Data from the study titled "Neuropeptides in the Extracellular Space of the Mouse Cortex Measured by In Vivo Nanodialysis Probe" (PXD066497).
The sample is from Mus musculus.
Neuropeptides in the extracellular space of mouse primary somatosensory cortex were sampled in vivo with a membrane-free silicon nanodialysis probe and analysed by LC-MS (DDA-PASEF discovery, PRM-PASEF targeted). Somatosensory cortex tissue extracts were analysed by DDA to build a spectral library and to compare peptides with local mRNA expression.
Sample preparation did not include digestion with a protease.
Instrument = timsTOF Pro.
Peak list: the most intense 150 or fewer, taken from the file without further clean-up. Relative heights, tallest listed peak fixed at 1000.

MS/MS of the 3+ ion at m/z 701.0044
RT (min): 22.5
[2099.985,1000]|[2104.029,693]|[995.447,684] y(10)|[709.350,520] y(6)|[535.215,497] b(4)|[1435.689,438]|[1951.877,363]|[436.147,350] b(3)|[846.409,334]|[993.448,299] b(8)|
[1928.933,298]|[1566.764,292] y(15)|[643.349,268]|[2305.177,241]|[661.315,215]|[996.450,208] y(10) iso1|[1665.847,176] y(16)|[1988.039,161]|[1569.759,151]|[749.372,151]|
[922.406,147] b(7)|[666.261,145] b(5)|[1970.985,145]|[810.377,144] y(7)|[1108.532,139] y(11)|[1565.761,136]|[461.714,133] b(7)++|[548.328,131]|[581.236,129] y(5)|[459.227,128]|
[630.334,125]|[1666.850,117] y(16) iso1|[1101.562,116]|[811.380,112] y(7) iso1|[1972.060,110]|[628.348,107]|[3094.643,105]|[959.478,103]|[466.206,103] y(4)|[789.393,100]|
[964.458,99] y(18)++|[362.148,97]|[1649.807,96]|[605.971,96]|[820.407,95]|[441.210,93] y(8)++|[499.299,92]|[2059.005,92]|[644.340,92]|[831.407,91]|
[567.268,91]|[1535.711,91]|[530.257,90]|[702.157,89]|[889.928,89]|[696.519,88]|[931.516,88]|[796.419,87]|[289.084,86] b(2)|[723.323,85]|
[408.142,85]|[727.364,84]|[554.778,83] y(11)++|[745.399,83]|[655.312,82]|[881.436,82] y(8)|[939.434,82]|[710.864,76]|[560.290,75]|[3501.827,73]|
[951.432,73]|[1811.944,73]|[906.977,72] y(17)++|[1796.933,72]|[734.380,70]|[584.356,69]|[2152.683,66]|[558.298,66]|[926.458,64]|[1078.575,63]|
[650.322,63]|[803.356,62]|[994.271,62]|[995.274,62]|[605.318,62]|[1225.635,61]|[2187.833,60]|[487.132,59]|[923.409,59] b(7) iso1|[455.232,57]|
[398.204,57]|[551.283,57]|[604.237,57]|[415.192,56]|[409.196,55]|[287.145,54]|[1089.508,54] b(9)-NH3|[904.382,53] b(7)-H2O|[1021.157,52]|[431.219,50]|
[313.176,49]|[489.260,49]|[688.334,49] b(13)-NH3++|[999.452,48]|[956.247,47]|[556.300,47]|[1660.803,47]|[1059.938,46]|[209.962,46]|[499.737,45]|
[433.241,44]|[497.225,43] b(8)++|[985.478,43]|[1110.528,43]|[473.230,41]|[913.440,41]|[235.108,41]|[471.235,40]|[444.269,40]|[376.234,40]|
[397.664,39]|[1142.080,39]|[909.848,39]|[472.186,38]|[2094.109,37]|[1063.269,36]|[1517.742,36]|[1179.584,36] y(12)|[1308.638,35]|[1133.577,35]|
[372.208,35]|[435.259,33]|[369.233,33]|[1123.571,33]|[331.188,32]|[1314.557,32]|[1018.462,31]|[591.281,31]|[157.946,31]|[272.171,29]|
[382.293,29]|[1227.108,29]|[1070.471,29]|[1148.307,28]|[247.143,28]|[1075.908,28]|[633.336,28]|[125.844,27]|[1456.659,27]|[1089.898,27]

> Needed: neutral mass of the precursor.
With 1.00728 as the proton mass, (m/z − 1.00728) × 3 = 2099.991 Da.

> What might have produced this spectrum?
  (+42.01)-MDFVMKQALGGATKDMGKM - 99%

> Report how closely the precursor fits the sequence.
Calculated m/z: 701.0031; error: +1.8 ppm.

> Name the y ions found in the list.
y4, y5, y6, y7, y8, y10, y11, y12, y15, y16, y17 and y18.

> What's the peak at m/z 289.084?
m/z: 289.084 | Ion: b(2) | Description: the first 2 residues (MD), charge 1+